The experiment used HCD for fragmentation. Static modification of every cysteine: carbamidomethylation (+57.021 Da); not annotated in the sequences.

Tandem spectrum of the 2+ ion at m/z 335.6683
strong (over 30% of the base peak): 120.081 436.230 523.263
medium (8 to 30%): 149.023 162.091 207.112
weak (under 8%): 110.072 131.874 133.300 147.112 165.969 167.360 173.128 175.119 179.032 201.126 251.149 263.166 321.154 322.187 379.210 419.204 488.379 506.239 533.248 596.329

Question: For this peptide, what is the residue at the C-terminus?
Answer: Arginine, symbol R.

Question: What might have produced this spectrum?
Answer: FSGGFR (near certain)

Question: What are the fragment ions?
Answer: 120.081 Imm-F, 523.263 y_5, 436.230 y_4, 207.112 a_2, 175.119 y_1, 419.204 y_4-NH3, 506.239 y_5-NH3, 322.187 y_2, 379.210 y_3

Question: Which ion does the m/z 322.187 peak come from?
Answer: m/z 322.187 is assigned as y_2, that is, the last 2 residues (FR), charge 1+.